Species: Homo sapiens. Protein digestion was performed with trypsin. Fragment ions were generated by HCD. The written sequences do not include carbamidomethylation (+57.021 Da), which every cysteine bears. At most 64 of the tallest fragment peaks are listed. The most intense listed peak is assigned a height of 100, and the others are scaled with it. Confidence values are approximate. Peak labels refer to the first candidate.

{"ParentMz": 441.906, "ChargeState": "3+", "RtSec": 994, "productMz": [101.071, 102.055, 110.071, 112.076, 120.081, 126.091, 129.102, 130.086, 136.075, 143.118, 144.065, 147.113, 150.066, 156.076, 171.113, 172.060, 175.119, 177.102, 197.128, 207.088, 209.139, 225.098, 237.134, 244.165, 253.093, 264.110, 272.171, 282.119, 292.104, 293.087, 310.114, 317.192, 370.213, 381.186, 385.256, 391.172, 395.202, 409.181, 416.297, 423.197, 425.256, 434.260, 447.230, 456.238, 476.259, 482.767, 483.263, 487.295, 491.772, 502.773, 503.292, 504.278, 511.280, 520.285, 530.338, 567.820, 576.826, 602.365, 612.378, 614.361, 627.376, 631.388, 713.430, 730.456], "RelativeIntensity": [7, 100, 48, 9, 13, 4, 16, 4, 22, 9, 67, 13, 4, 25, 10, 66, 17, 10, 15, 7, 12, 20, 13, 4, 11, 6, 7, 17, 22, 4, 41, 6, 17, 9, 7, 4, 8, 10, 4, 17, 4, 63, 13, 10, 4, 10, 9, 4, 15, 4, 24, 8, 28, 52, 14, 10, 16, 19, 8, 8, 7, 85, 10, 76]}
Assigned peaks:
147.11,y1 +K
416.30,y3 +LR
530.34,y4 +N
631.39,y5 +T
730.46,y6 +V
434.26,y7 2+ +H
491.77,y8 2+ +D
520.29,y9 2+ +G
576.83,y10 2+ +L
172.06,b1 +(+42.01)-E
129.10,y1-H2O
130.09,y1-NH3
614.36,y5-NH3
713.43,y6-NH3
425.26,y7-H2O 2+
482.77,y8-H2O 2+
483.26,y8-NH3 2+
511.28,y9-H2O 2+
567.82,y10-H2O 2+
144.07,a1
143.12,internal LG-CO
171.11,internal LG
209.14,internal HV-CO
225.10,internal DH-CO
237.13,internal HV
253.09,internal DH
310.11,internal GDH
409.18,internal GDHV
423.20,internal LGDH
102.06,Imm-E
110.07,Imm-H
Rank 1: (+42.01)-ELGDHVTNLRK
Match probability: 99%
Modifications: acetylation on the N-terminus | Calculated monoisotopic mass: 1322.6943 Da | Share of listed intensity explained: 71% | Protein: Ferritin heavy chain (FTH1, P02794) | Residues: 148-158 | Species: Homo sapiens